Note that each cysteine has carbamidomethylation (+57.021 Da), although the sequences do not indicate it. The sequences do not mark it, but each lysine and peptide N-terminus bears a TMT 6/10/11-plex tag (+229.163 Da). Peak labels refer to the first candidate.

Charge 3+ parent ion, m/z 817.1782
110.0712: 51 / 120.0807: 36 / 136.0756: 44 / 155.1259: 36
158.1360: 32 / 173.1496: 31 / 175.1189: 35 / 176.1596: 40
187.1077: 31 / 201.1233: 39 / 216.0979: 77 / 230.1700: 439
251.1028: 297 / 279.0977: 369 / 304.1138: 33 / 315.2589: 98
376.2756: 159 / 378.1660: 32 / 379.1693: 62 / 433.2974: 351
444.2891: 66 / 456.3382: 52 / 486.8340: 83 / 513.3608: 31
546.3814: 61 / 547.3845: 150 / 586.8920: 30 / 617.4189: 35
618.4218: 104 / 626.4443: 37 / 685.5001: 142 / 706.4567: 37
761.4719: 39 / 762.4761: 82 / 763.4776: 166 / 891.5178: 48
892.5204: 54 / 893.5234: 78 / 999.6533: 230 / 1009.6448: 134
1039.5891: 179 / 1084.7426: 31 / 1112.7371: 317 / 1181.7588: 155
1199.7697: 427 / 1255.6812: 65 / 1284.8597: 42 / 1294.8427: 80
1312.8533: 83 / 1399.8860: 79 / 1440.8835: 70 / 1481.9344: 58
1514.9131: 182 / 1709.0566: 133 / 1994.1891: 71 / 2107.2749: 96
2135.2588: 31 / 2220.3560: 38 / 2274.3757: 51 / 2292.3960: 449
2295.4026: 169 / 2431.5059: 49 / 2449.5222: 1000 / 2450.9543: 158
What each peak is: y1 376.28; y4 1009.64; y6 1481.93; y8 1709.06; y11 1994.19; y12 2107.27; b2 456.34; b3 513.36; b4 626.44; b9 1440.88; a1 315.26; prec 2449.52; F immonium 120.08; cleaved tag 230.17
Putative peptide: IIGIDLNKDKFEK, 90%
Molecular formula: C102[13C]16H197N21[15N]4O29
Calculated monoisotopic mass: 2448.5127 Da
Source protein: All-trans-retinol dehydrogenase [NAD(+)] ADH7 (ADH7, P40394)
Residues: 231-243
Species: Homo sapiens
Order not fixed by the main ion series: L6-N7, K8-D9, K10-E12

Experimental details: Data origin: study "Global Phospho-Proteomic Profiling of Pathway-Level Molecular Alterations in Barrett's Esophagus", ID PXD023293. Species: Homo sapiens. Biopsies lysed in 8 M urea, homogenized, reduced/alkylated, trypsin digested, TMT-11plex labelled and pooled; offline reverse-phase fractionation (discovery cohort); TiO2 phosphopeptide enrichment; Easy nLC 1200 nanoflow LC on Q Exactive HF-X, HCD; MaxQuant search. Sample details: material: esophageal biopsy; multiplexed: Barrett's esophagus, paired adjacent normal and non-Barrett's control biopsies. Digestion of the proteins employed trypsin. Data acquired on Q Exactive HF-X. Fragment peaks have been charge-reduced to 1+ wherever their charge could be determined.